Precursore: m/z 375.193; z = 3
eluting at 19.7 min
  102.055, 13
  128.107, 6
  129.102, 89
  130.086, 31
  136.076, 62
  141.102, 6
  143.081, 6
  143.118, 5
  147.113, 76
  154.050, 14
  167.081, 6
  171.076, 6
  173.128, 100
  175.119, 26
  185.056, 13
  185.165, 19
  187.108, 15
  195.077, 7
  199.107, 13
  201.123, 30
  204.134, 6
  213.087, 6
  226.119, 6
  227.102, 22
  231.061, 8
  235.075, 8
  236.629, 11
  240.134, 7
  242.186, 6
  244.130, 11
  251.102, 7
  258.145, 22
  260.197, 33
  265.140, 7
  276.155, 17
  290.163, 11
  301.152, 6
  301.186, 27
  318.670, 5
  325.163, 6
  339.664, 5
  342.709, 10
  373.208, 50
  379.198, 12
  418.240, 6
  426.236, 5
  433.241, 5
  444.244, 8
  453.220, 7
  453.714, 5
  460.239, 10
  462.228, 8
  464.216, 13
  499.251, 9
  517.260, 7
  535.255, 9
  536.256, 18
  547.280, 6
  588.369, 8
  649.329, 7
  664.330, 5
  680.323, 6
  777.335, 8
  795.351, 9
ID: SIKDYGSPEK (99%)
Monoisotopic mass: 1122.5557 Da
Precursor neutral mass: 1122.557 Da
Fragment assignments: 173.128 a2 | 129.102 y1-H2O | 147.113 y1 | 136.076 imm Y | 373.208 y3 | 130.086 y1-NH3 | 201.123 b2 | 227.102 int. PE | 258.145 y2-H2O | 276.155 y2 | 187.108 y3++ | 464.216 int. KDYG | 199.107 int. PE-CO | 102.055 imm E | 244.130 int. KD | 460.239 y4 | 499.251 y5-H2O | 795.351 y7 | 777.335 y7-H2O | 444.244 b4 | 462.228 y8++ | 517.260 y5 | 453.220 y8-H2O++ | 242.186 int. IK | 680.323 y6 | 426.236 b4-H2O | 664.330 b6 | 453.714 y8-NH3++

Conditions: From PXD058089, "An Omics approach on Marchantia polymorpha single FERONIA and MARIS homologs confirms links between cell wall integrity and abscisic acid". Species of origin: Marchantia polymorpha. Experimental condition: run type: fraction series; material: thallus with rhizoids; pooled conditions: Tak-1, Tak-2, Mpfer-1, Mpmri-1; extract: strong cation exchange fractionation; fraction: SCX fraction 5. The digestion used trypsin. MS/MS on Q Exactive Plus, fragmentation by HCD.